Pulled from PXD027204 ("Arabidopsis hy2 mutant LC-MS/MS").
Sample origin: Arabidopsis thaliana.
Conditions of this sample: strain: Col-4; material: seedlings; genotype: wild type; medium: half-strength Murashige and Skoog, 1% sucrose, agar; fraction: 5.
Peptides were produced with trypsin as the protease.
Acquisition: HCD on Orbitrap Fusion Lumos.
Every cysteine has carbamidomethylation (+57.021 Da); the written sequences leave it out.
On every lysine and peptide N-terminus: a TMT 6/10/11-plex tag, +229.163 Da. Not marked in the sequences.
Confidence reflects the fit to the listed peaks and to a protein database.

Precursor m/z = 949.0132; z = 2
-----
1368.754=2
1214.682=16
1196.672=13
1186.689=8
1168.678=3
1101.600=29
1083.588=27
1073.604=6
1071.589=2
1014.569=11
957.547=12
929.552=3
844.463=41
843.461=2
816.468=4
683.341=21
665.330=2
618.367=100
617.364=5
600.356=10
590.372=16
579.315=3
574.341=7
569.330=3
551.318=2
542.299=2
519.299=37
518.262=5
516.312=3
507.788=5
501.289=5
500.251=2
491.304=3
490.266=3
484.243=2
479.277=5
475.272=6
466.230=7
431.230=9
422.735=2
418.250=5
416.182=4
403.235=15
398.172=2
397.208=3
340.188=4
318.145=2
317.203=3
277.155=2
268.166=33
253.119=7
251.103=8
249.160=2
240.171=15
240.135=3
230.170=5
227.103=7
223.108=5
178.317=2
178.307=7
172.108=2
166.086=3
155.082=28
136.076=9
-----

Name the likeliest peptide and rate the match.
STTVPEIGSLPGIYSF (99%)

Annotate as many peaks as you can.
166.09 -> y1, 253.12 -> y2, 416.18 -> y3, 683.34 -> y6, 317.20 -> b1, 418.25 -> b2, 519.30 -> b3, 618.37 -> b4, 844.46 -> b6, 957.55 -> b7, 1014.57 -> b8, 1101.60 -> b9, 1214.68 -> b10, 1368.75 -> b12, 398.17 -> y3-H2O, 665.33 -> y6-H2O, 501.29 -> b3-H2O, 600.36 -> b4-H2O, 1083.59 -> b9-H2O, 1196.67 -> b10-H2O, 491.30 -> a3, 590.37 -> a4, 816.47 -> a6, 929.55 -> a7, 1073.60 -> a9, 1186.69 -> a10, 155.08 -> int PG, 223.11 -> int YS-CO, 227.10 -> int PE, 249.16 -> int IY-CO, 251.10 -> int YS, 268.17 -> int LPG, 277.16 -> int IY, 340.19 -> int PEI, 397.21 -> int PEIG, 431.23 -> int PGIY, 484.24 -> int PEIGS, 518.26 -> int PGIYS, 136.08 -> immonium Y, 230.17 -> cleaved tag

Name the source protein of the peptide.
Glycerophosphodiester phosphodiesterase GDPDL4 (GDPDL4, Q9FJ62), residues 431 to 446; the same sequence is also encoded elsewhere (other genes: 3).

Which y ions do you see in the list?
y1, y2, y3 and y6.